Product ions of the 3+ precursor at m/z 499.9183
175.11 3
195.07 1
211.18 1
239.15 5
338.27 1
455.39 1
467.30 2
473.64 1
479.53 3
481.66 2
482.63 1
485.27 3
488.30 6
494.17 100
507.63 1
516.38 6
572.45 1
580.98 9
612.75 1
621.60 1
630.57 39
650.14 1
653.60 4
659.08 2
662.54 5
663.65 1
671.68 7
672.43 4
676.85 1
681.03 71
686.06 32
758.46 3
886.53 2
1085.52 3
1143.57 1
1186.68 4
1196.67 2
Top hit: HTVEQQSERLDR
Match confidence: 0.90
Modifications: none
Elemental formula: C60H100N22O23
Monoisotopic mass: 1496.7332 Da
Precursor mass error: -0.1 ppm
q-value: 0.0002
Neutral mass: 1496.733 Da
Residues the ladder does not order: Q5-D11
Fragment annotation: 175.11 y1, 516.38 y8(2+), 580.98 y9(2+), 630.57 y10(2+), 681.03 y11(2+), 239.15 b2, 662.54 b11(2+), 758.46 y6-NH3, 653.60 b11-H2O(2+), 494.17 parent-H2O(3+)

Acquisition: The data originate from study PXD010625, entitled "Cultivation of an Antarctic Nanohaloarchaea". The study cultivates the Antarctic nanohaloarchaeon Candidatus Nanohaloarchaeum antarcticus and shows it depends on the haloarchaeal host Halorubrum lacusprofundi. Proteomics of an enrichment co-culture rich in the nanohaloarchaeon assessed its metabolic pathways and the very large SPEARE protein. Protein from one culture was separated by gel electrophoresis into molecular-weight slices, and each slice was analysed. Conditions of this sample: run type: fraction series; organism: Candidatus Nanohaloarchaeum antarcticus with Halorubrum lacusprofundi (enrichment co-culture); material: cells (whole cell protein extract); extract: SDS-PAGE gel slice, in-gel trypsin digest; fraction: gel slice 95-175 kDa. The digesting enzyme was trypsin. Recorded on Orbitrap Fusion Lumos. Fragment tolerance: 0.5 m/z.